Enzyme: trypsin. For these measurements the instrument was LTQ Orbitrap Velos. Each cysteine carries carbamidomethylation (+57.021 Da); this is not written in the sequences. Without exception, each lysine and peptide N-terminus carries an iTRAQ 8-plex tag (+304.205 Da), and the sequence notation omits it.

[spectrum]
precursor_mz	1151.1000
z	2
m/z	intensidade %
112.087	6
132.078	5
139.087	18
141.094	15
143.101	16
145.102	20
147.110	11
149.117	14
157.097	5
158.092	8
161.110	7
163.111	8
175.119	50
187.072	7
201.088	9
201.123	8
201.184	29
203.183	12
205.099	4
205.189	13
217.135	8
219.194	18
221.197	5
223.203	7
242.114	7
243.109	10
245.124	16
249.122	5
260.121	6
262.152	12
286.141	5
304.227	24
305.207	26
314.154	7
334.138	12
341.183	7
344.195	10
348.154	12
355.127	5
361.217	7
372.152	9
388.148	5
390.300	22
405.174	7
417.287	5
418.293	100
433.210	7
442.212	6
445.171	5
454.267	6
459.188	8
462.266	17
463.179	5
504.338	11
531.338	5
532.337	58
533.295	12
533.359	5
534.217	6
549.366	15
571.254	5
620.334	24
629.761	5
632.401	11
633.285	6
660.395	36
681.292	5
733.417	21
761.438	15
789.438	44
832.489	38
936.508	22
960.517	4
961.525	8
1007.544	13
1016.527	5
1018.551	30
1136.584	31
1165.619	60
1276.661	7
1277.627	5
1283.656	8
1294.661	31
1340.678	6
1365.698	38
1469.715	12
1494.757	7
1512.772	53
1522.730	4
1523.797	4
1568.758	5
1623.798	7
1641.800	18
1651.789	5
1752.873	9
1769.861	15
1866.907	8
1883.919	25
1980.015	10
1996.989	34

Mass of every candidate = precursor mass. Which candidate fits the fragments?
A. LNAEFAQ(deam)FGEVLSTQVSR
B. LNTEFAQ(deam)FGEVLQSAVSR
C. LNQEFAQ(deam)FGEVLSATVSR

C, LNQEFAQ(deam)FGEVLSATVSR. Matching b and y ions: 9 for A, 7 for B and 27 for C.

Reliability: 99%
Assignments: 175.119 (y1), 262.152 (y2), 361.217 (y3), 462.266 (y4), 533.295 (y5), 620.334 (y6), 733.417 (y7), 832.489 (y8), 961.525 (y9), 1018.551 (y10), 1165.619 (y11), 1294.661 (y12), 1365.698 (y13), 1512.772 (y14), 1641.800 (y15), 1769.861 (y16), 1883.919 (y17), 418.293 (b1), 532.337 (b2), 660.395 (b3), 789.438 (b4), 936.508 (b5), 1007.544 (b6), 1136.584 (b7), 1283.656 (b8), 1340.678 (b9), 1469.715 (b10), 158.092 (y1-17), 245.124 (y2-17), 344.195 (y3-17), 1276.661 (y12-18), 1277.627 (y12-17), 1494.757 (y14-18), 1623.798 (y15-18), 1866.907 (y17-17), 390.300 (a1), 504.338 (a2), 632.401 (a3), 187.072 (int. GE), 201.088 (int. AQ(deam)), 201.123 (int. LS), 242.114 (int. SAT-18), 243.109 (int. NQ), 260.121 (int. SAT), 286.141 (int. GEV), 334.138 (int. Q(deam)FG), 348.154 (int. EFA), 372.152 (int. NQE), 405.174 (int. QEF), 433.210 (int. FGEV), 463.179 (int. Q(deam)FGE), 112.087 (Imm-R-17)